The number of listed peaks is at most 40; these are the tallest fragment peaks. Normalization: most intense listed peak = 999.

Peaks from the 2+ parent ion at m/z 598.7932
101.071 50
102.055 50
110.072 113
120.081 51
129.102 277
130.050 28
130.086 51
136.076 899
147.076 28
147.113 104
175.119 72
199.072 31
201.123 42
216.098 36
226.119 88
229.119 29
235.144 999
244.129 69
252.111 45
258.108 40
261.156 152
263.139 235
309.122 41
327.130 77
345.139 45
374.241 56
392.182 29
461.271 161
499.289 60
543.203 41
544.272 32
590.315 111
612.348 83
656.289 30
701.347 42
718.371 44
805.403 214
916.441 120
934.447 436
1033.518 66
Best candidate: YVESQESLNK (prob. 0.99)
Formula: C51H81N13O20
Theoretical neutral mass: 1195.5721 Da
Precursor mass error: -0.2 ppm
Share of listed intensity explained: 86%
Backbone bonds with an ion: 9 of 9
Fragment ions:
ion	m/z
Imm-Q	101.071
Imm-E	102.055
y1-18	129.102
y1-17	130.086
Imm-Y	136.076
y1	147.113
int SL	201.123
int SQ	216.098
int VE	229.119
a2	235.144
y2-17	244.129
int QE	258.108
y2	261.156
b2	263.139
int ESQ-18	327.130
int ESQ	345.139
y3	374.241
b3	392.182
y4	461.271
y5	590.315
y6-17	701.347
y6	718.371
y7	805.403
y8-18	916.441
y8	934.447
y9	1033.518

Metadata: The sample analysed here came from Dreissena rostriformis bugensis. Recorded for this sample: material: digestive gland. Proteolytic enzyme: trypsin. Acquired on Q Exactive HF-X.